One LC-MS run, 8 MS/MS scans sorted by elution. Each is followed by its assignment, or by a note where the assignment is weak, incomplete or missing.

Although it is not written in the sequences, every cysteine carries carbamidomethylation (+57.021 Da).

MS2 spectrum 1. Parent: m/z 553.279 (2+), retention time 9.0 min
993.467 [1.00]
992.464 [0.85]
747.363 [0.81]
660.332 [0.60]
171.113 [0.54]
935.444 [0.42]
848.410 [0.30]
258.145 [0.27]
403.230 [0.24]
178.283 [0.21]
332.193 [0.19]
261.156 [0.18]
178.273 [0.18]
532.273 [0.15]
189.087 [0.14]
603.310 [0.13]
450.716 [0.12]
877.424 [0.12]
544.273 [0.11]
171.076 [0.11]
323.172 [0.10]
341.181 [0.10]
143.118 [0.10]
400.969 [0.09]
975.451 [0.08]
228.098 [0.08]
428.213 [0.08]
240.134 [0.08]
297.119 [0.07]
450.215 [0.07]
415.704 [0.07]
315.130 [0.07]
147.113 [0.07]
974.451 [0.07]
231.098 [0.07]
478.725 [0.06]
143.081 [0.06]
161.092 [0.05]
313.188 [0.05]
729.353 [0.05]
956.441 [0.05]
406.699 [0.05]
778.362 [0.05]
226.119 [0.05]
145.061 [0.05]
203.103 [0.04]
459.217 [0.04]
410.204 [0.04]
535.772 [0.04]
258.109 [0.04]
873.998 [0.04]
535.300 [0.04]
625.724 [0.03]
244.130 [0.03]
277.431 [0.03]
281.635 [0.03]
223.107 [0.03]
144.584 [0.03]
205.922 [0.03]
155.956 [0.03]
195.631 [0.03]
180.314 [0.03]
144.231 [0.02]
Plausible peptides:
  IGSTSGAEAANK (prob. 99%)
Matched intensity: 78%; Precursor neutral mass: 1104.543 Da
Fragment assignments:
- 143.081: int AA
- 143.118: a2
- 145.061: int GS
- 147.113: y1
- 161.092: int ST-CO
- 171.076: int ST-H2O
- 171.113: b2
- 189.087: int ST
- 240.134: b3-H2O
- 244.130: y2-NH3
- 258.109: int GAE
- 258.145: b3
- 261.156: y2
- 332.193: y3
- 341.181: b4-H2O
- 403.230: y4
- 415.704: y9-H2O 2+
- 428.213: b5-H2O
- 459.217: y10-H2O 2+
- 532.273: y5
- 544.273: prec-H2O 2+
- 603.310: y6
- 660.332: y7
- 729.353: y8-H2O
- 747.363: y8
- 848.410: y9
- 935.444: y10
- 974.451: y11-H2O
- 975.451: y11-H2O iso1
- 992.464: y11
- 993.467: y11 iso1

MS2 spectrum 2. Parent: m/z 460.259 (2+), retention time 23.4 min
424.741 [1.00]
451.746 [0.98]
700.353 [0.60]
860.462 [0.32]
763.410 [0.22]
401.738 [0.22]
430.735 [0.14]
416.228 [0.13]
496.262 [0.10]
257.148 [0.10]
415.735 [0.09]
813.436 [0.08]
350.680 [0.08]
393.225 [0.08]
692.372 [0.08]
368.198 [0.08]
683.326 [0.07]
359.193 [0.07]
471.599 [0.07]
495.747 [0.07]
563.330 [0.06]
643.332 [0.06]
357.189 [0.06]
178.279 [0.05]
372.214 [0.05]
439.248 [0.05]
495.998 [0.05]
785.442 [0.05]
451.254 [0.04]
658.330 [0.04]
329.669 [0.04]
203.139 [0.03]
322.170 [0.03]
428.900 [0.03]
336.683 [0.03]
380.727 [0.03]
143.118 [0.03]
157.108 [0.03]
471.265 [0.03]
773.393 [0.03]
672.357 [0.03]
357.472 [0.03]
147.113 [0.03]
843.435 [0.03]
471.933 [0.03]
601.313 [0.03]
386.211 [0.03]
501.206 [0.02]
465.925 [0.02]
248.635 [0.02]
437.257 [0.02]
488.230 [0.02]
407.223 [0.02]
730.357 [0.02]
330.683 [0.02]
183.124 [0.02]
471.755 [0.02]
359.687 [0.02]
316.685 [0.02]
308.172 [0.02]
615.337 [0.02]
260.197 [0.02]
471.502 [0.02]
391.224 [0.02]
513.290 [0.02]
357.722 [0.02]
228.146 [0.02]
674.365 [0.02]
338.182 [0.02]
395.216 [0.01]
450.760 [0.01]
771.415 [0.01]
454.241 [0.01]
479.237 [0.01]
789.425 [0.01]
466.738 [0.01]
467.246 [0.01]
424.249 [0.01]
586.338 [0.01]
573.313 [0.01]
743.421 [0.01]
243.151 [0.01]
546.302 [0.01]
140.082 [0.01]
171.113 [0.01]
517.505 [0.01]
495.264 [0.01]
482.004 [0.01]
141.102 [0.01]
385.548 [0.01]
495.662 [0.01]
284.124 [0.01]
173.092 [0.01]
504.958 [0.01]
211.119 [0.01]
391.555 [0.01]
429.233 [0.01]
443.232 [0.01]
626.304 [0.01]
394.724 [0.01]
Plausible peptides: not identified
Precursor neutral mass: 918.503 Da

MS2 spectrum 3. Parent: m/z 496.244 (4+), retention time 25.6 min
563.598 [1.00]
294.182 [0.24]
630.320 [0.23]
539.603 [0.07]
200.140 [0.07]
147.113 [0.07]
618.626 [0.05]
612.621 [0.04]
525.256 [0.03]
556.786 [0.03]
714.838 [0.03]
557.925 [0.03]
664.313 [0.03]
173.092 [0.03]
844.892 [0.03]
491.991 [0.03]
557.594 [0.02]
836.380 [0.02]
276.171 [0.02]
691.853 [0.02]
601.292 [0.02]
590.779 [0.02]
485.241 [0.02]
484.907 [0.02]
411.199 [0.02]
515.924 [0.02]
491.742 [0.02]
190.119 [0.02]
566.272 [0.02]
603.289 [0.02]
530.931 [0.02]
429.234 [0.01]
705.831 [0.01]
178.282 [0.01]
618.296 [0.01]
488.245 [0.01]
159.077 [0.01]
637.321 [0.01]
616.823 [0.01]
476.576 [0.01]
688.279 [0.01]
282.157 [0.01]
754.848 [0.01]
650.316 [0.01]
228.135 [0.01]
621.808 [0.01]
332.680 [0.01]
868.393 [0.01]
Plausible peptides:
  YSRREEYRGFTQDFK (prob. 90%)
Matched intensity: 64%; Precursor neutral mass: 1980.947 Da
Fragment assignments:
- 147.113: y1
- 276.171: y2-H2O
- 282.157: b4 2+
- 294.182: y2
- 411.199: b6 2+
- 491.742: prec-H2O 4+
- 491.991: prec-NH3 4+
- 525.256: b12 3+
- 563.598: b13 3+
- 590.779: b9-NH3 2+
- 612.621: b14 3+
- 664.313: b10-NH3 2+
- 714.838: b11-NH3 2+
- 836.380: b13-NH3 2+
- 844.892: b13 2+

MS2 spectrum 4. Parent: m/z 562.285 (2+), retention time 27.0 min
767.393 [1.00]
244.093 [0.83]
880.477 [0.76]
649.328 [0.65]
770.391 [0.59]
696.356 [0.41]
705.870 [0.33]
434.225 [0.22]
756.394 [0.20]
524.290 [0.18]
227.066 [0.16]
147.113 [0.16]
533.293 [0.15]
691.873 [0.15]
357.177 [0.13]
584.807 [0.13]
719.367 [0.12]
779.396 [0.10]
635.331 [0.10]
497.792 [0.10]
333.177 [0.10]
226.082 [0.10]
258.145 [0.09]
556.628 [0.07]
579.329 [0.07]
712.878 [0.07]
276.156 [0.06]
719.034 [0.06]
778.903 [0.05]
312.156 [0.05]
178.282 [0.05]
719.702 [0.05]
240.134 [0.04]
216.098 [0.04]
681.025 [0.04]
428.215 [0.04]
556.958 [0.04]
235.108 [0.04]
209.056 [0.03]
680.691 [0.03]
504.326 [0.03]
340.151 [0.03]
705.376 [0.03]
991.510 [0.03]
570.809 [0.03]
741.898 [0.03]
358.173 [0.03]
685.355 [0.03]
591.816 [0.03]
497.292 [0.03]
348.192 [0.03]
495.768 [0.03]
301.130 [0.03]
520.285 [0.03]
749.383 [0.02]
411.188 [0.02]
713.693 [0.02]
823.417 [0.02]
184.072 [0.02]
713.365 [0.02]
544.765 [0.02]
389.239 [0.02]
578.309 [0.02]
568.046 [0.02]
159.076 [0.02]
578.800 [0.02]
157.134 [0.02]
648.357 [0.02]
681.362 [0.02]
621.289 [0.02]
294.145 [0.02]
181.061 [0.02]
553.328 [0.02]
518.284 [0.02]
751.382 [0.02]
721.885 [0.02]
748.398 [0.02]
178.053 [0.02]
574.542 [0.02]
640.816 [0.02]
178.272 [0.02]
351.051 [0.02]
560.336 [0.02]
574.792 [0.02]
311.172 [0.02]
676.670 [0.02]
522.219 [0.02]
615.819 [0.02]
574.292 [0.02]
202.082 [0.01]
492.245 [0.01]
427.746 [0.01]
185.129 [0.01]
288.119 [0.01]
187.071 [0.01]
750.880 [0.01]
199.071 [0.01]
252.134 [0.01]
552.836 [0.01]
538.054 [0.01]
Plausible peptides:
  DQIAYVTGEK (prob. 99%)
Matched intensity: 51%; Precursor neutral mass: 1122.555 Da
Fragment assignments:
- 147.113: y1
- 157.134: int IA-CO
- 159.076: int TG
- 185.129: int IA
- 187.071: int GE
- 216.098: a2
- 226.082: b2-H2O
- 227.066: b2-NH3
- 235.108: int AY
- 244.093: b2
- 258.145: y2-H2O
- 276.156: y2
- 288.119: int TGE
- 333.177: y3
- 340.151: b3-NH3
- 348.192: int IAY
- 357.177: b3
- 411.188: b4-NH3
- 428.215: b4
- 434.225: y4
- 495.768: y9-H2O 2+
- 533.293: y5
- 696.356: y6
- 749.383: y7-H2O
- 767.393: y7
- 880.477: y8
- 991.510: y9-NH3

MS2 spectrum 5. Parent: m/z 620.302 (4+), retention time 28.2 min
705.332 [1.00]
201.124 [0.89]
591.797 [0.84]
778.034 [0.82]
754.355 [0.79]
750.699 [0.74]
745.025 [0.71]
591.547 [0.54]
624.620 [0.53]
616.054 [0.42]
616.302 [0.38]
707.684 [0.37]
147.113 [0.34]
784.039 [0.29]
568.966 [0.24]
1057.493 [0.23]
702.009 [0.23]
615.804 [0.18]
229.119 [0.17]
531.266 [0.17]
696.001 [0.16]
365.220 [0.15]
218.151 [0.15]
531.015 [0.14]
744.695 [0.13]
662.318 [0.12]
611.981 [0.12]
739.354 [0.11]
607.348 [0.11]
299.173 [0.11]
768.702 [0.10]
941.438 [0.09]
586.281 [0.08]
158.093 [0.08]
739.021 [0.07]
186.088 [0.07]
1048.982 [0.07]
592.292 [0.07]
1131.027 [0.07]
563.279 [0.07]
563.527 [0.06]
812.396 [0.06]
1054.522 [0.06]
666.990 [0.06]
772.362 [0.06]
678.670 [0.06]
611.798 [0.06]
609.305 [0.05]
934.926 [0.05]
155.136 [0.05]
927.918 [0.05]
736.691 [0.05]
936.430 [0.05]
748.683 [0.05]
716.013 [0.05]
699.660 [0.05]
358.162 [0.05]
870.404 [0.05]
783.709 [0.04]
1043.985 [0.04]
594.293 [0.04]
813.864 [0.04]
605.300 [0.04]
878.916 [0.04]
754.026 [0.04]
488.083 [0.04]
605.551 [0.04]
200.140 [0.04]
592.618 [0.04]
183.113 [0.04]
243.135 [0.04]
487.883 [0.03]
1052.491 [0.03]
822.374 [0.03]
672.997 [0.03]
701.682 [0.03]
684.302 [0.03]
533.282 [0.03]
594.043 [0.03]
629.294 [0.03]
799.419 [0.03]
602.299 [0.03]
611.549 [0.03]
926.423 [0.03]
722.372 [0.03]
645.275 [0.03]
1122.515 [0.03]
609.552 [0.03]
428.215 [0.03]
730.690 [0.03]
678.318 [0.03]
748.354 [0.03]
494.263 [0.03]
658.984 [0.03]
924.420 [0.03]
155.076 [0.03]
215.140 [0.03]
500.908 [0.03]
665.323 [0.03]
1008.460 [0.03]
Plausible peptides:
  DLESAEERREREQQDLEFAK (prob. 99%)
Matched intensity: 73%; Precursor neutral mass: 2477.179 Da
Fragment assignments:
- 147.113: y1
- 183.113: y3 2+
- 200.140: y2-H2O
- 201.124: a2
- 215.140: int LE-CO
- 218.151: y2
- 229.119: b2
- 243.135: int LE
- 358.162: b3
- 365.220: y3
- 494.263: y4
- 500.908: b12 3+
- 531.015: y17 4+
- 531.266: y17 4+ iso1
- 563.279: y18 4+
- 563.527: y18 4+ iso1
- 568.966: y13 3+
- 586.281: b14 3+
- 591.547: y19 4+
- 591.797: y19 4+ iso1
- 607.348: y5
- 611.981: y14 3+
- 615.804: prec-H2O 4+
- 616.054: prec-NH3 4+
- 616.302: prec-NH3 4+ iso1
- 624.620: b15 3+
- 645.275: b6
- 662.318: b16 3+
- 678.670: y16 3+
- 705.332: b17 3+
- 707.684: y17 3+
- 722.372: y6
- 750.699: y18 3+
- 754.355: b18 3+
- 778.034: b19 3+
- 870.404: b14-NH3 2+
- 878.916: b14 2+
- 927.918: b15-NH3 2+
- 936.430: b15 2+
- 1048.982: b17-NH3 2+
- 1057.493: b17 2+
- 1122.515: b18-NH3 2+
- 1131.027: b18 2+

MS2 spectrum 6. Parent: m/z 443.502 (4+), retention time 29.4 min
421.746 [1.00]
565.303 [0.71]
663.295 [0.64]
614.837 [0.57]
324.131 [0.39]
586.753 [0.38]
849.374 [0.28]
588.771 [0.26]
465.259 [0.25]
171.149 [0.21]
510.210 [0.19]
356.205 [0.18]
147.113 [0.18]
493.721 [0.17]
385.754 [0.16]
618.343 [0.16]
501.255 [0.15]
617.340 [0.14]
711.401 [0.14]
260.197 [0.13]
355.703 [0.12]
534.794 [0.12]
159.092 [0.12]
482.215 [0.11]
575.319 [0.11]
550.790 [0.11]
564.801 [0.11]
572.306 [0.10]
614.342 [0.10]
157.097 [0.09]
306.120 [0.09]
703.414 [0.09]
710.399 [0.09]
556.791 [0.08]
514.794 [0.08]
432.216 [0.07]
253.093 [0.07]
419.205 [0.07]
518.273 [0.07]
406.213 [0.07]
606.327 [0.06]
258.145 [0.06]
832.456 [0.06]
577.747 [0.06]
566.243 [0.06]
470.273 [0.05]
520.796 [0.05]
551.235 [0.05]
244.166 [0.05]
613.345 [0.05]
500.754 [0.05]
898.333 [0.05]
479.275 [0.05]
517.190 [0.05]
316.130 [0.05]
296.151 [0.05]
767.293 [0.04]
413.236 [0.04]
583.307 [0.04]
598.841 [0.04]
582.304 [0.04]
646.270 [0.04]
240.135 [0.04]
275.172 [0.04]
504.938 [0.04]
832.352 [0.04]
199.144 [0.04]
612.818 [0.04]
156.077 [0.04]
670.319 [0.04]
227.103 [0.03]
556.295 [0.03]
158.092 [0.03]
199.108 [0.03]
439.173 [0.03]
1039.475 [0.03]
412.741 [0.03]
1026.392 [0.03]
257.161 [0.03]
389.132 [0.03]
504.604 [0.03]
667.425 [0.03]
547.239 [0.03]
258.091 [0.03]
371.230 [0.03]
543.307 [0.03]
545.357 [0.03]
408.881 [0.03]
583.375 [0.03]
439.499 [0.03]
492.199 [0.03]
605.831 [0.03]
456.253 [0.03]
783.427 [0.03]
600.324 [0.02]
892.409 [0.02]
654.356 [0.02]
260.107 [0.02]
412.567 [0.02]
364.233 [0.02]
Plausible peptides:
  RLTRISDPEKWEIK (prob. 99%)
Matched intensity: 23%; Precursor neutral mass: 1769.979 Da
Fragment assignments:
- 147.113: y1
- 159.092: immonium W
- 260.197: y2
- 364.233: b6 2+
- 371.230: y3-H2O
- 412.741: b7-H2O 2+
- 413.236: b7-NH3 2+
- 421.746: b7 2+
- 456.253: y7-H2O 2+
- 465.259: y7 2+
- 470.273: b8 2+
- 504.604: b12 3+
- 504.938: b12 3+ iso1
- 534.794: b9 2+
- 575.319: y4
- 598.841: b10 2+
- 670.319: int PEKWE
- 703.414: y5
- 832.456: y6
Likely also present: GVADHWPCMQK, 3+, precursor 443.53. Ions: b2 157.097, y2 275.172, y3 406.213, y4 566.243, y5 663.295, y6 849.374

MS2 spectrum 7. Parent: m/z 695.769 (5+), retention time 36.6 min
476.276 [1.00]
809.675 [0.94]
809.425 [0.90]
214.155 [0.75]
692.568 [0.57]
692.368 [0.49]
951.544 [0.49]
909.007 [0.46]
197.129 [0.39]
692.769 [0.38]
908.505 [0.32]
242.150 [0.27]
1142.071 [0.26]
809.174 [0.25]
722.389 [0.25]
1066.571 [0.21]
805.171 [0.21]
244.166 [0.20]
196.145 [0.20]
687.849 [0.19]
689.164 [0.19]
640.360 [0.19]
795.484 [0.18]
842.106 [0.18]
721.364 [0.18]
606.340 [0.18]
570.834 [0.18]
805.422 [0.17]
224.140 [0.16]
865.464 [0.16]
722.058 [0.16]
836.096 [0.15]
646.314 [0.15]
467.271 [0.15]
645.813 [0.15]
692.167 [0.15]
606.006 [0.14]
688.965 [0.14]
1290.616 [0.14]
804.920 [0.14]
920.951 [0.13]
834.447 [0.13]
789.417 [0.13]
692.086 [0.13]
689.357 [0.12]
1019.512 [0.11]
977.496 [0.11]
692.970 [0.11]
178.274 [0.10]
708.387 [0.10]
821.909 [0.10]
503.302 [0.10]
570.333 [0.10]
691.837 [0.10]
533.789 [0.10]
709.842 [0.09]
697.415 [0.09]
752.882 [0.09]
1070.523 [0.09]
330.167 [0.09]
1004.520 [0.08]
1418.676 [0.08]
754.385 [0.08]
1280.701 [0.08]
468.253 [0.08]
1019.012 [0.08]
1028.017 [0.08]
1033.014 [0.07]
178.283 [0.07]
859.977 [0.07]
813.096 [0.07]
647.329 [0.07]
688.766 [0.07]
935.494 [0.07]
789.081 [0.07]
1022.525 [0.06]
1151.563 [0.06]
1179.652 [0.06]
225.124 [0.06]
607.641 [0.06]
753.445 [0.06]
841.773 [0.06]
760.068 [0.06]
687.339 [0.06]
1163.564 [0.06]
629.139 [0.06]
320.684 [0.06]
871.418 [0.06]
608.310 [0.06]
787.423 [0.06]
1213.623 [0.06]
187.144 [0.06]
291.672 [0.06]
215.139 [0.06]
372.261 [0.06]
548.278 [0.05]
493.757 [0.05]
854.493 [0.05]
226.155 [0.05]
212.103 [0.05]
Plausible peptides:
  QLPERNLTSASNPNHPPEVLTLDPTLHMKPK (prob. 99%)
Matched intensity: 56%; Precursor neutral mass: 3473.809 Da
Fragment assignments:
- 187.144: int LT-CO
- 197.129: int LT-H2O
- 212.103: int NP
- 214.155: a2
- 215.139: int LT
- 224.140: b2-H2O
- 225.124: b2-NH3
- 226.155: y2-H2O
- 242.150: b2
- 244.166: y2
- 320.684: y5 2+
- 330.167: int TLD
- 372.261: y3
- 467.271: y8-H2O 2+
- 476.276: y8 2+
- 503.302: y4
- 533.789: y9 2+
- 606.006: y16 3+
- 606.340: b5-H2O
- 640.360: y5
- 647.329: b12-H2O 2+
- 692.167: prec-H2O 5+
- 692.368: prec-NH3 5+
- 692.568: prec-NH3 5+ iso1
- 692.769: prec-NH3 5+ iso2
- 692.970: prec-NH3 5+ iso3
- 708.387: int PTLHMK
- 721.364: b6-NH3
- 722.058: y19 3+
- 722.389: y19 3+ iso1
- 752.882: b14-H2O 2+
- 753.445: y6
- 760.068: y20 3+
- 789.081: y21 3+
- 789.417: y21 3+ iso1
- 834.447: b7-NH3
- 841.773: y23 3+
- 842.106: b23 3+
- 854.493: y7
- 859.977: y15 2+
- 908.505: y16 2+
- 909.007: y16 2+ iso1
- 935.494: b8-NH3
- 951.544: y8
- 1022.525: b9-NH3
- 1033.014: b19-NH3 2+
- 1066.571: y9
- 1179.652: y10
- 1280.701: y11

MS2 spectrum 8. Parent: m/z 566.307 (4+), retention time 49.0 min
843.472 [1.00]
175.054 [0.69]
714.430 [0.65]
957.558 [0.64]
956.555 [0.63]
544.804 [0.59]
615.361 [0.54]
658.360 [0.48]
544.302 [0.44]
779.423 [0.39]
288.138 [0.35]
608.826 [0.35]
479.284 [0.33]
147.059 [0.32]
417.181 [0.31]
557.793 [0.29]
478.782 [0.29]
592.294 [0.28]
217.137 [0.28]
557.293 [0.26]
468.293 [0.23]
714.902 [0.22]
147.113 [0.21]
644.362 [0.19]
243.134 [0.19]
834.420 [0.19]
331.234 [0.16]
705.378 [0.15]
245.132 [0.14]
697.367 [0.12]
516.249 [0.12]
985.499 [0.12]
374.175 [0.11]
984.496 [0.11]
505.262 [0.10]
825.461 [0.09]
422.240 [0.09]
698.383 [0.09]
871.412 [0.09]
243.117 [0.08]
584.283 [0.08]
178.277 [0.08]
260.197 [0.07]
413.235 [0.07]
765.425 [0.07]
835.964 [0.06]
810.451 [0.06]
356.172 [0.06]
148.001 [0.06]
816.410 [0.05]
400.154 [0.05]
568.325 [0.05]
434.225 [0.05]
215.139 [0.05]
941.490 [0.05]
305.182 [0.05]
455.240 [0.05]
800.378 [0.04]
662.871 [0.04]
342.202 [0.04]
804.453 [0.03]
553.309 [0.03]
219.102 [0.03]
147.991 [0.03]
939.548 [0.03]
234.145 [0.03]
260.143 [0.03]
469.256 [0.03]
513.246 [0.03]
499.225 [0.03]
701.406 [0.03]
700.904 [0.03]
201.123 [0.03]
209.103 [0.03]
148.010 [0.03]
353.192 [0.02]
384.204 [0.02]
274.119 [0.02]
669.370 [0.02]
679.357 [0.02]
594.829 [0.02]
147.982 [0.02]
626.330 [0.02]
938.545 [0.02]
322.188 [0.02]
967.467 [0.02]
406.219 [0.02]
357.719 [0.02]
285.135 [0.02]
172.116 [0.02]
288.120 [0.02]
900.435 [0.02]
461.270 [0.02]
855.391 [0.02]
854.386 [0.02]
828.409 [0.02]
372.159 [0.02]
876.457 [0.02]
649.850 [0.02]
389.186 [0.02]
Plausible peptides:
  DLELRRSFAQVLELSAEASK (prob. 99%)
Matched intensity: 22%; Precursor neutral mass: 2261.199 Da
Fragment assignments:
- 147.113: y1
- 201.123: a2
- 209.103: y4-NH3 2+
- 234.145: y2
- 288.120: int SAE
- 288.138: y6-NH3 2+
- 305.182: y3
- 342.202: int VLE
- 353.192: y7 2+
- 406.219: b10 3+
- 434.225: y4
- 505.262: y5
- 592.294: y6
- 608.826: b10 2+
- 649.850: b11-NH3 2+
- 658.360: b11 2+
- 705.378: y7
- 714.902: b12 2+
- 779.423: b13 2+
- 816.410: y8-H2O
- 834.420: y8
- 835.964: b14 2+

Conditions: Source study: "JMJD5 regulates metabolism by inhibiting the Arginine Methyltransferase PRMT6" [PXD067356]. Organisms in this study: Homo sapiens and Mus musculus. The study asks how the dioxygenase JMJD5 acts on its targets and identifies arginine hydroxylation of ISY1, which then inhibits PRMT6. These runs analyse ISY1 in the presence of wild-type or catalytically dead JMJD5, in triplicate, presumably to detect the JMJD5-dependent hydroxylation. Sample conditions: genotype: JMJD5 wild type. The digest was prepared with trypsin. MS instrument: Orbitrap Fusion Lumos | fragmentation: HCD.